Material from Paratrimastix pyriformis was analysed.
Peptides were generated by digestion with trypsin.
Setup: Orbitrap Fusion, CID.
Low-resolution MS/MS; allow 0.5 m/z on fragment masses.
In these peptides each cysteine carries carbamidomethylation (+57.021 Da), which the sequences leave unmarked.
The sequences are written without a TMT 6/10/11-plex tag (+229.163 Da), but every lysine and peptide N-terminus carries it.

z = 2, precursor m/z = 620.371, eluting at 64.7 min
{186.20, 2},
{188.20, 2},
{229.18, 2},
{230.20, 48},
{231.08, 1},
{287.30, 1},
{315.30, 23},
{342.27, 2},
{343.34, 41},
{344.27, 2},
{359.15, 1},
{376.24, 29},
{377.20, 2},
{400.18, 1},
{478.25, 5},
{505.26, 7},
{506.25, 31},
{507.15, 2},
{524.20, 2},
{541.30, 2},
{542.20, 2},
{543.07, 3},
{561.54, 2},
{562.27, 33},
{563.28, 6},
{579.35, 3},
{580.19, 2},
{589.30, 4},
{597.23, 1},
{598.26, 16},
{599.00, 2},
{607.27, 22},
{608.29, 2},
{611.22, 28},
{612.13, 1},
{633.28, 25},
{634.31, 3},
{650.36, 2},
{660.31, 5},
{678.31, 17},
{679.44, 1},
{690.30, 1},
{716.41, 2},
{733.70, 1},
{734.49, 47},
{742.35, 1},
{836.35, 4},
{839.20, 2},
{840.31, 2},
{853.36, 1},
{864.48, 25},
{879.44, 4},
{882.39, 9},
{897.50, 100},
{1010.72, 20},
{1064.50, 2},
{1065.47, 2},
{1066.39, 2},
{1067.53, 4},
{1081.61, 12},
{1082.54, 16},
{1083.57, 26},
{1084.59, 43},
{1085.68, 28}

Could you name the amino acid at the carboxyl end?
Lysine (K).

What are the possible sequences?
IYTAGEK
Estimated confidence: 99%

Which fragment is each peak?
315.30 (a1); 343.34 (b1); 376.24 (y1); 377.20 (y1 M+1); 478.25 (a2); 505.26 (y2); 506.25 (b2); 507.15 (b2 M+1); 562.27 (y3); 563.28 (y3 M+1); 579.35 (a3); 589.30 (b3-18); 607.27 (b3); 608.29 (b3 M+1); 611.22 (precursor-18(2+)); 633.28 (y4); 634.31 (y4 M+1); 660.31 (b4-18); 678.31 (b4); 679.44 (b4 M+1); 716.41 (y5-18); 734.49 (y5); 836.35 (a6); 864.48 (b6); 879.44 (y6-18); 897.50 (y6)

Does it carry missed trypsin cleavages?
No missed sites.

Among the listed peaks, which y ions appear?
y1, y2, y3, y4, y5 and y6.